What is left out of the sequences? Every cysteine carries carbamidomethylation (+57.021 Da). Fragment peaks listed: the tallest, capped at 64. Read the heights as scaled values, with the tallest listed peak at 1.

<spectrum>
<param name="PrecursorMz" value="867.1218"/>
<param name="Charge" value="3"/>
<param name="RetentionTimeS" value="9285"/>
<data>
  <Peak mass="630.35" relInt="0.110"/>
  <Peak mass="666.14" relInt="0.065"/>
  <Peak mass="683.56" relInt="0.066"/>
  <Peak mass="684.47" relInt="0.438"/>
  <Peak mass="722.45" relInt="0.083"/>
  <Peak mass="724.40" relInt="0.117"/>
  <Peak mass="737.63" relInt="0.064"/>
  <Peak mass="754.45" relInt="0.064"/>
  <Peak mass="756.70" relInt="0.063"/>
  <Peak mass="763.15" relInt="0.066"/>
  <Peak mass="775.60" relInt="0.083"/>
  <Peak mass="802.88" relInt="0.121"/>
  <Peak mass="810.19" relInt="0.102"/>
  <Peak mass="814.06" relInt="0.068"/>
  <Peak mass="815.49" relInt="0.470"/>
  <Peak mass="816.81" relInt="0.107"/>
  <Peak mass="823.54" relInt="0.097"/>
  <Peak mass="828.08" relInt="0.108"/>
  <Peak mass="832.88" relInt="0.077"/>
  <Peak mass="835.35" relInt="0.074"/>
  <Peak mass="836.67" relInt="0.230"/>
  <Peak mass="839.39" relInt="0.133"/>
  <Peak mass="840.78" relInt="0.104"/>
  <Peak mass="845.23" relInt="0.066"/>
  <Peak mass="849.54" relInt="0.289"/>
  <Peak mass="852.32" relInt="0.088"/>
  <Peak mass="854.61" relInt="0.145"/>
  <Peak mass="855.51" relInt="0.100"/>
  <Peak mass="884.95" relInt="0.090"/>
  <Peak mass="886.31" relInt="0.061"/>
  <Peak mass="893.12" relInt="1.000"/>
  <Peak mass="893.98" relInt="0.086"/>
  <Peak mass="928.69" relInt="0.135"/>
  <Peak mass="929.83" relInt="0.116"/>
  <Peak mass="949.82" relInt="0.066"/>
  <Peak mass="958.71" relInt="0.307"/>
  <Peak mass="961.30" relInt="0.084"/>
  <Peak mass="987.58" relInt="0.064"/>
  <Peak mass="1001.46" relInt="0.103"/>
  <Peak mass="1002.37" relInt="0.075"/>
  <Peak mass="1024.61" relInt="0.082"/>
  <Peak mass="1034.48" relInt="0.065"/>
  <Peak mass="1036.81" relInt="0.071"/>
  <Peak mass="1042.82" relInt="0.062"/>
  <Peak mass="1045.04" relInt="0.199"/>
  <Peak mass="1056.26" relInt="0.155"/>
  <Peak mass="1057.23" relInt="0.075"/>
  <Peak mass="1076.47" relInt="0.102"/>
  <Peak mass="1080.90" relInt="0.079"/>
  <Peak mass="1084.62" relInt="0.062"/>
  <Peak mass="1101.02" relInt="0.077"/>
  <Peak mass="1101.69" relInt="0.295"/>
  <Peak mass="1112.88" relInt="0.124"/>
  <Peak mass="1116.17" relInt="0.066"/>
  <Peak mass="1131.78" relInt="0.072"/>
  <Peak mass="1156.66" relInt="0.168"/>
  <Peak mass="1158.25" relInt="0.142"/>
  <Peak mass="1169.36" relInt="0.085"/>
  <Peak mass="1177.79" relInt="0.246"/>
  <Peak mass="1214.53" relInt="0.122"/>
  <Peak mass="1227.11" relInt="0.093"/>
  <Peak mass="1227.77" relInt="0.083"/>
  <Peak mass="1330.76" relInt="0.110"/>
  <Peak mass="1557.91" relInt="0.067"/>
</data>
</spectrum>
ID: no confident match

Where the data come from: The biological material was derived from Staphylococcus aureus subsp. aureus str. Newman. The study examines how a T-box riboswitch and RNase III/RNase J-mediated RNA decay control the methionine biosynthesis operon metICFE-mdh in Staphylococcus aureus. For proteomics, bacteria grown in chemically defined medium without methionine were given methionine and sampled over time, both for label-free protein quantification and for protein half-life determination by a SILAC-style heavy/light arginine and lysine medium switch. Digestion enzyme: trypsin. Method used for fragmentation: CID. Fragment tolerance: 0.5 m/z.